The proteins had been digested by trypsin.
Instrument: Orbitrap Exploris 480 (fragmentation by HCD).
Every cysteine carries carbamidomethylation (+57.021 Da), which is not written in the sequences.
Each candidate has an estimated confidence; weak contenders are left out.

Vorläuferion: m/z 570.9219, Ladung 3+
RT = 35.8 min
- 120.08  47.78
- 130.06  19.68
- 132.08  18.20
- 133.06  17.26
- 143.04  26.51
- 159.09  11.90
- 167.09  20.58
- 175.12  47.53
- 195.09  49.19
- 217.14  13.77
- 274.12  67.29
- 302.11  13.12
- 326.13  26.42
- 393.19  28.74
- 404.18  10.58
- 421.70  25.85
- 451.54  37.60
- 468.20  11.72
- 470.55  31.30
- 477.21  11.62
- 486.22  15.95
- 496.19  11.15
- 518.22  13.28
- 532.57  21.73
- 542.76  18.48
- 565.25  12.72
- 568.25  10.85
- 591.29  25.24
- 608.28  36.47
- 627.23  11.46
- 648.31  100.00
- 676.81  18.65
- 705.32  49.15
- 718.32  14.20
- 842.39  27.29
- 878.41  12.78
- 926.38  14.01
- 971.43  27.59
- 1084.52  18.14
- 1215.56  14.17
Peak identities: 648.31: y(6); 274.12: a(2); 195.09: internal-GH; 705.32: y(13) 2+; 175.12: y(1); 451.54: y(12) 3+; 608.28: y(11) 2+; 470.55: y(13) 3+; 393.19: y(7) 2+; 971.43: y(9); 842.39: y(8); 326.13: internal-GHM; 421.70: y(8) 2+; 591.29: y(5); 532.57: y(14) 3+; 167.09: internal-GH-CO; 676.81: y(12) 2+; 542.76: y(10) 2+; 1084.52: y(10); 486.22: y(9) 2+; 1215.56: y(11); 926.38: b(8); 302.11: b(2); 565.25: precursor-NH3 3+; 159.09: imm(W); 468.20: a(4); 477.21: y(9)-H2O 2+; 627.23: b(5); 496.19: b(4)
What it could be:
#1 DWGHMIEGHGGMLDR, probability 99%
Modified residues: none | Elemental formula: C72H107N23O22S2 | Theoretical neutral mass: 1709.7402 Da | Bonds covered: 11 of 14 | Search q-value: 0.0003 | Precursor neutral mass: 1709.744 Da